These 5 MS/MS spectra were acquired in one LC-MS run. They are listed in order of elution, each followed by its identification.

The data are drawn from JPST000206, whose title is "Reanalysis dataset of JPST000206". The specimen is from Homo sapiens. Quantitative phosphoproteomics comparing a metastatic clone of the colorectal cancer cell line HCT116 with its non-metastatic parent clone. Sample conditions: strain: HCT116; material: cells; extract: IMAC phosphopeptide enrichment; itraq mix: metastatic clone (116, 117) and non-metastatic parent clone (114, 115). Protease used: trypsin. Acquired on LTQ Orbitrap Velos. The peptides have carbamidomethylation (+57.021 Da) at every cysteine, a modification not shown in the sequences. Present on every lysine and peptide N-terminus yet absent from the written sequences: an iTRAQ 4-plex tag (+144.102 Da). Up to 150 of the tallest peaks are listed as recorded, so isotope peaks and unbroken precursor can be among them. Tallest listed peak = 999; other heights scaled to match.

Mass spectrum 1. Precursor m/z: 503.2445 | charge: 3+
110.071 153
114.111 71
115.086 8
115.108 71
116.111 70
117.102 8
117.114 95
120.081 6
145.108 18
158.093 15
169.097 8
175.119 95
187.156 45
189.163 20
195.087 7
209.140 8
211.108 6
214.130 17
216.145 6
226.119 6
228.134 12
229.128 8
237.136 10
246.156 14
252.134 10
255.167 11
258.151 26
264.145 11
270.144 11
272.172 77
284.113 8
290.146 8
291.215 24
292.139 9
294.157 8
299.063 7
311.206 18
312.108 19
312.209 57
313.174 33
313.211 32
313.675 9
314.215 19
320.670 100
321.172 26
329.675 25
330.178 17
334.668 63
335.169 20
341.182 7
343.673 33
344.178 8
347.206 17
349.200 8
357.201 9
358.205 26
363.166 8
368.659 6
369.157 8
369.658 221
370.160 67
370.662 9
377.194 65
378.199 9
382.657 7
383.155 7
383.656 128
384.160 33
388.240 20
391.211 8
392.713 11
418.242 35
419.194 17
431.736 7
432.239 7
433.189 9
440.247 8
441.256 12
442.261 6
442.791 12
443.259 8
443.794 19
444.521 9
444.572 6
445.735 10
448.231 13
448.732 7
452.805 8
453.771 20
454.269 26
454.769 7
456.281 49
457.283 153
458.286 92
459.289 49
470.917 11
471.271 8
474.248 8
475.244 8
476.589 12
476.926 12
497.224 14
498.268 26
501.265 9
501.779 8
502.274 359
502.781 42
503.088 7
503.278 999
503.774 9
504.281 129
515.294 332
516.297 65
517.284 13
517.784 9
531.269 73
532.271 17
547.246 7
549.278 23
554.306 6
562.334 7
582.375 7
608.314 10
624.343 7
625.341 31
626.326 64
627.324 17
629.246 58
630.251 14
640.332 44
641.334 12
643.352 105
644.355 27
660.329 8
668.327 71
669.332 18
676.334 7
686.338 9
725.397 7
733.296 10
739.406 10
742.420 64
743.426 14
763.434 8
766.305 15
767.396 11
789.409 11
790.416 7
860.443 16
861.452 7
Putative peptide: S(ph)YPGHVQPATAR
Certainty: 0.99
Lower-ranked matches: none
Calculated monoisotopic mass: 1506.7102 Da; Precursor mass error: +1.0 ppm; Protein: Protein Hook homolog 3 (HOOK3, Q86VS8); Protein's organism: Homo sapiens; Observed mass: 1506.712 Da
Explained peaks:
y1 175.119
y2 246.156
y3 347.206
y4 418.242
y5 515.294
y5^2 258.151
y6 643.352
y7 742.420
y8^2 440.247
y10^2 517.284
b1 312.108
b4 629.246
b5 766.305
b5^2 383.656
b6^2 433.189
b7^2 497.224
y1-17 158.093
y2-17 229.128
y5-17 498.268
y6-18 625.341
y6-17 626.326
y6-18^2 313.174
y7-17 725.397
b2-98 377.194
b3-98 474.248
b4-98 531.269
b5-98 668.327
b5-98^2 334.668
b6-98 767.396
b7-98^2 448.231
a1 284.113
internal-PA 169.097
internal-GH 195.087
internal-HV-28 209.140
internal-QP 226.119
internal-VQ 228.134
internal-HV 237.136
internal-PAT-18 252.134
internal-PAT 270.144
internal-PGH 292.139
internal-GHV 294.157
internal-PATA 341.182
internal-PGHV 391.211
Imm-H 110.071
intact tag 145.108
tag reporter 114.111
tag reporter 115.108
tag reporter 116.111
tag reporter 117.102
tag reporter 117.114
y6-18^2 13C 313.675
b5-98^2 13C 335.169
b2-98 13C 378.199
b5^2 13C 384.160
b7-98^2 13C 448.732
y5 13C 516.297
y10^2 13C 517.784
b4-98 13C 532.271
y6-17 13C 627.324
b4 13C 630.251
y6 13C 644.355
b5-98 13C 669.332
y7 13C 743.426

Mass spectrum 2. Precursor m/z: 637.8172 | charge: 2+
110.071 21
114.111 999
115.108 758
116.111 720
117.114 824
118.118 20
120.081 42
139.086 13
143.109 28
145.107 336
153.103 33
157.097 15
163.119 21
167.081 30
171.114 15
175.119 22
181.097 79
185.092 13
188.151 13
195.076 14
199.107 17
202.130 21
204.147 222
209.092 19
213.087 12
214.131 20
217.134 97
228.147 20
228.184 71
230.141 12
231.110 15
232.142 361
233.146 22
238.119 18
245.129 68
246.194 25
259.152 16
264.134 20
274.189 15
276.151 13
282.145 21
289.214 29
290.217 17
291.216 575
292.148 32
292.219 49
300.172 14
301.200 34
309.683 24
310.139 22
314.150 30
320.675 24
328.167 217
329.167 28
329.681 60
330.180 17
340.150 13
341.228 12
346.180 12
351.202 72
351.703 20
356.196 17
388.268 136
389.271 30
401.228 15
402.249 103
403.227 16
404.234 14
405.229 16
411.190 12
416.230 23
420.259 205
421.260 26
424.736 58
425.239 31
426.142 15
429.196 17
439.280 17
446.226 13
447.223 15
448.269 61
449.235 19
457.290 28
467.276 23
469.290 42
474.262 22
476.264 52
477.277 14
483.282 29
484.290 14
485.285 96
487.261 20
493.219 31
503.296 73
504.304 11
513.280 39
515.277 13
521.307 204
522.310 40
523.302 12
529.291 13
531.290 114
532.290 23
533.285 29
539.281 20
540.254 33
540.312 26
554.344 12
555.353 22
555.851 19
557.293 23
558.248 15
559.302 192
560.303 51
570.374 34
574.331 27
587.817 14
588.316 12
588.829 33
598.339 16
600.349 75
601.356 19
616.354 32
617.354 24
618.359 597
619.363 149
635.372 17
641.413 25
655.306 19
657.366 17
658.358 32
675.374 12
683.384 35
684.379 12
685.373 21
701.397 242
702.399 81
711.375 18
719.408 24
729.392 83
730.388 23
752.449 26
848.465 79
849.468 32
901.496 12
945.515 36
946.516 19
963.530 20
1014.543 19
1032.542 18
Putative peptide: SPFT(ph)PTEK
Certainty: 0.99
Lower-ranked matches: none
Calculated monoisotopic mass: 1273.6199 Da; Precursor mass error: -0.0 ppm; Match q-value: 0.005; Protein: Zinc finger protein 40 (HIVEP1, P15822); Protein's organism: Homo sapiens; Observed mass: 1273.620 Da
Explained peaks:
y1 291.216
y2 420.259
y3 521.307
y4 618.359
y4^2 309.683
b1 232.142
b3 476.264
y1-17 274.189
y2-18 402.249
y3-18 503.296
y4-18 600.349
y5-98 701.397
y5-98^2 351.202
y6-98 848.465
y6-98^2 424.736
y7-98 945.515
b4-98 559.302
a1 204.147
a2 301.200
a3 448.269
precursor-98^2 588.829
internal-PT-28 171.114
internal-PT-18 181.097
internal-PT 199.107
internal-PF-28 217.134
internal-PF 245.129
internal-PFT(ph) 426.142
Imm-F 120.081
intact tag 145.107
tag reporter 114.111
tag reporter 115.108
tag reporter 116.111
tag reporter 117.114
tag reporter 13C 118.118
b1 13C 233.146
y1 13C 292.219
y5-98^2 13C 351.703
y2 13C 421.260
y6-98^2 13C 425.239
y3-18 13C 504.304
y3 13C 522.310
b4-98 13C 560.303
y4-18 13C 601.356
y4 13C 619.363
y5-98 13C 702.399
y6-98 13C 849.468
y7-98 13C 946.516

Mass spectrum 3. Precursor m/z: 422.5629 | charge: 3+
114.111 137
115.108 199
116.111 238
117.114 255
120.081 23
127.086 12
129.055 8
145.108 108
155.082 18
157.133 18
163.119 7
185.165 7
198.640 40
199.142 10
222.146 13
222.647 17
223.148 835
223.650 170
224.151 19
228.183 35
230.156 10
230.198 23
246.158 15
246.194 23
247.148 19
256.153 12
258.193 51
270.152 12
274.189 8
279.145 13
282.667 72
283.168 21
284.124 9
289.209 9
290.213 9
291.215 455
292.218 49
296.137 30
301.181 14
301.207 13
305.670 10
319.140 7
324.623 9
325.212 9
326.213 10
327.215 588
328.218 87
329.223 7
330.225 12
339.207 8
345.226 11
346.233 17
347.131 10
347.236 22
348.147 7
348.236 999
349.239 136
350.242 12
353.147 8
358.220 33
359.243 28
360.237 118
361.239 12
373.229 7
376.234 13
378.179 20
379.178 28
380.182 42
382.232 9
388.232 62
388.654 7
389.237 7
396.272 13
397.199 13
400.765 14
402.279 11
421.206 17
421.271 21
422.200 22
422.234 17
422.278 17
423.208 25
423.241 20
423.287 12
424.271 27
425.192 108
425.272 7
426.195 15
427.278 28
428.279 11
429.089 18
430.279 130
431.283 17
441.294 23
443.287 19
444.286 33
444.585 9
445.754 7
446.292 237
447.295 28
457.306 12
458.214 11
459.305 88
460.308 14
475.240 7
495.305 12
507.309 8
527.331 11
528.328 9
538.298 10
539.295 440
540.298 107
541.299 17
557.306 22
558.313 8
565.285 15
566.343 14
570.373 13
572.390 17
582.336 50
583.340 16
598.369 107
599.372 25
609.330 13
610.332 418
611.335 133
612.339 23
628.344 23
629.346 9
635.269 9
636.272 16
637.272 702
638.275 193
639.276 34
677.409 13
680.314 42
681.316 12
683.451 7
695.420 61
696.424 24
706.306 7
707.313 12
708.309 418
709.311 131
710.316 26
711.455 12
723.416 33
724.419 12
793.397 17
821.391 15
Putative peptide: LS(ph)PDAIPGK
Certainty: 0.99
Lower-ranked matches: none
Calculated monoisotopic mass: 1264.6672 Da; Precursor mass error: -0.3 ppm; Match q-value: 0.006; Protein: Fatty acid synthase (FASN, P49327); Protein's organism: Homo sapiens; Observed mass: 1264.667 Da
Explained peaks:
y1 291.215
y2 348.236
y3^2 223.148
b1 258.193
b2 425.192
b4 637.272
b5 708.309
b6 821.391
y1-17 274.189
y2-18 330.225
y3-18 427.278
b2-98 327.215
b3-98 424.271
b4-98 539.295
b5-98 610.332
b6-98 723.416
a1 230.198
a2 397.199
a5 680.314
a6 793.397
internal-PG-28 127.086
internal-PG 155.082
internal-PDA 284.124
internal-AIPG 339.207
intact tag 145.108
tag reporter 114.111
tag reporter 115.108
tag reporter 116.111
tag reporter 117.114
y3^2 13C 223.650
y3^2 13C2 224.151
y1 13C 292.218
b2-98 13C 328.218
b2-98 13C2 329.223
y2 13C 349.239
y2 13C2 350.242
b3-98 13C 425.272
b2 13C 426.195
y3-18 13C 428.279
b4-98 13C 540.298
b4-98 13C2 541.299
b5-98 13C 611.335
b5-98 13C2 612.339
b4 13C 638.275
b4 13C2 639.276
a5 13C 681.316
b5 13C 709.311
b5 13C2 710.316
b6-98 13C 724.419

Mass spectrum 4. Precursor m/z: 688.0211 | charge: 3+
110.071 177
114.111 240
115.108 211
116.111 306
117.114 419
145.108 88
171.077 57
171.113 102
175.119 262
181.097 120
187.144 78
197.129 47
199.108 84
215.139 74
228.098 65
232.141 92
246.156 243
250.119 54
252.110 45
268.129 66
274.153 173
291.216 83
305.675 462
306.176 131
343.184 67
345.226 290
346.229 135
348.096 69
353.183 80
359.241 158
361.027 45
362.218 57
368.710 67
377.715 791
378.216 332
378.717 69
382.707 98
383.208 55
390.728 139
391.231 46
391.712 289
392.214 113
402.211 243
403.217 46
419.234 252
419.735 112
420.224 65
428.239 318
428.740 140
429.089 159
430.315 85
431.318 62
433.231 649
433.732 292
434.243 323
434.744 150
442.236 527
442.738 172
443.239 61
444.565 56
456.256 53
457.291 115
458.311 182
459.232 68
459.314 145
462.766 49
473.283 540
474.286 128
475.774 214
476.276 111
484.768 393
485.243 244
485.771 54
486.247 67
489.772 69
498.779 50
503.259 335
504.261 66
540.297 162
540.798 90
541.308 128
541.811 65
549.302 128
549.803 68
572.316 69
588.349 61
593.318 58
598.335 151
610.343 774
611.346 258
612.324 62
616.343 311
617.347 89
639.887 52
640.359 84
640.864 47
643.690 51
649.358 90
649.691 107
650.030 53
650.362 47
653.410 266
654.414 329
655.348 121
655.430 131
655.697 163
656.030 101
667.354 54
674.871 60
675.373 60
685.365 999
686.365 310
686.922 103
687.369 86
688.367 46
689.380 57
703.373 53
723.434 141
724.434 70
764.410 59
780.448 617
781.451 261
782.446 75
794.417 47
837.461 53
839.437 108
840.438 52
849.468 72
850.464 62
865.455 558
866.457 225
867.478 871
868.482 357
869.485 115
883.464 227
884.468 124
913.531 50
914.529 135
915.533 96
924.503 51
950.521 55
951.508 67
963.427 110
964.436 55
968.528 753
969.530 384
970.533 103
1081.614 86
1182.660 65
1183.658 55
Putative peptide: EQTLS(ph)PTITSGLHNIAR
Certainty: 0.99
Lower-ranked matches: none
Calculated monoisotopic mass: 2061.0378 Da; Precursor mass error: +1.8 ppm; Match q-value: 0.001; Protein: Protein transport protein Sec31A (SEC31A, O94979); Protein's organism: Homo sapiens; Observed mass: 2061.041 Da
Explained peaks:
y1 175.119
y2 246.156
y3 359.241
y4 473.283
y5 610.343
y5^2 305.675
y6^2 362.218
y7 780.448
y7^2 390.728
y8 867.478
y8^2 434.243
y9 968.528
y9^2 484.768
y10 1081.614
y10^2 541.308
y11 1182.660
y12^2 640.359
b1 274.153
b2 402.211
b3 503.259
b4 616.343
y4-17 456.256
y5-17 593.318
y8-18 849.468
y9-18 950.521
y9-17 951.508
y13-98^2 674.871
b3-18 485.243
b4-18 598.335
b5-98 685.365
b7-98 883.464
b7-18 963.427
a4 588.349
internal-GL 171.113
internal-PT-18 181.097
internal-TL-28 187.144
internal-TL-18 197.129
internal-PT 199.108
internal-TL 215.139
internal-HN 252.110
internal-TITS 403.217
Imm-H 110.071
intact tag 145.108
tag reporter 114.111
tag reporter 115.108
tag reporter 116.111
tag reporter 117.114
y5^2 13C 306.176
y7^2 13C 391.231
y8^2 13C 434.744
y4 13C 474.286
b3-18 13C 486.247
b3 13C 504.261
y10^2 13C 541.811
y5 13C 611.346
b4 13C 617.347
y12^2 13C 640.864
y13-98^2 13C 675.373
b5-98 13C 686.365
b5-98 13C2 687.369
b5-98 13C3 688.367
y7 13C 781.451
y7 13C2 782.446
y8-18 13C 850.464
y8 13C 868.482
y8 13C2 869.485
b7-98 13C 884.468
b7-18 13C 964.436
y9 13C 969.530
y9 13C2 970.533
y11 13C 1183.658

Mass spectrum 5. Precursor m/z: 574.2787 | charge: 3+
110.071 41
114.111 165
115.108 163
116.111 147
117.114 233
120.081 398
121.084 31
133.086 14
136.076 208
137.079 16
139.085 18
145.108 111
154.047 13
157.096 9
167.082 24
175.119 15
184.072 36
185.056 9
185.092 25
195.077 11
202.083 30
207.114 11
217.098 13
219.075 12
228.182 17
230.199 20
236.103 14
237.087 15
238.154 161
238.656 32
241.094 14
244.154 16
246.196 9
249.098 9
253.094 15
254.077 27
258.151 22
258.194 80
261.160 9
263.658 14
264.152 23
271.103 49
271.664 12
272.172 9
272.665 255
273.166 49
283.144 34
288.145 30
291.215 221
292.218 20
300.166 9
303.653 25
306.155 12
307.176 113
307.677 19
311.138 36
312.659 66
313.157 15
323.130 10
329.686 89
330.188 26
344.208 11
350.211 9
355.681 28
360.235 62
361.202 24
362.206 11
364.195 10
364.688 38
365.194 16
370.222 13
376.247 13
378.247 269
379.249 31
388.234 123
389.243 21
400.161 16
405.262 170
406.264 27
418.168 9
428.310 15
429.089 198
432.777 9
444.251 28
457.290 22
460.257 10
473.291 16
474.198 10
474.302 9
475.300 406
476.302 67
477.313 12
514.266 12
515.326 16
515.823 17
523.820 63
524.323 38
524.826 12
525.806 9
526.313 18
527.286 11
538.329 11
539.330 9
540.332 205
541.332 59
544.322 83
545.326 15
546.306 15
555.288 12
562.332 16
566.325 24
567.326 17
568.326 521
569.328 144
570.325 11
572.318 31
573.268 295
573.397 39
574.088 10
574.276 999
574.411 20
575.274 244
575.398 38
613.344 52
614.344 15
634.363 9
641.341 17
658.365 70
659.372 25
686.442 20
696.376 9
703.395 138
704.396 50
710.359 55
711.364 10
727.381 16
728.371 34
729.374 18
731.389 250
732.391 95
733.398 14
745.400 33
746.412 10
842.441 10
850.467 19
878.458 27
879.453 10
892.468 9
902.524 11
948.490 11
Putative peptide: IFYYFSNS(ph)PSK
Certainty: 0.98
Lower-ranked matches: none
Calculated monoisotopic mass: 1719.8153 Da; Precursor mass error: -0.6 ppm; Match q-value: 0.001; Protein: Retinoblastoma-like protein 2 (RBL2, Q08999); Protein's organism: Homo sapiens; Observed mass: 1719.814 Da
Explained peaks:
y1 291.215
y2 378.247
y3 475.300
y3^2 238.154
b1 258.194
b2 405.262
b3 568.326
b4 731.389
b5 878.458
y2-18 360.235
y3-18 457.290
y4-98 544.322
y4-98^2 272.665
y5-98 658.365
y5-98^2 329.686
y6-98 745.400
y7-98 892.468
a1 230.199
a3 540.332
a4 703.395
a5 850.467
precursor^3 574.276
internal-PS-28 157.096
internal-PS-18 167.082
internal-SN-18 184.072
internal-PS 185.092
internal-SN 202.083
internal-FY-28 283.144
internal-FY 311.138
internal-FYY 474.198
Imm-F 120.081
Imm-Y 136.076
intact tag 145.108
tag reporter 114.111
tag reporter 115.108
tag reporter 116.111
tag reporter 117.114
Imm-F 13C 121.084
Imm-Y 13C 137.079
y3^2 13C 238.656
y4-98^2 13C 273.166
y1 13C 292.218
y5-98^2 13C 330.188
y2 13C 379.249
b2 13C 406.264
y3 13C 476.302
y3 13C2 477.313
a3 13C 541.332
y4-98 13C 545.326
b3 13C 569.328
b3 13C2 570.325
y5-98 13C 659.372
a4 13C 704.396
b4 13C 732.391
b4 13C2 733.398
y6-98 13C 746.412
b5 13C 879.453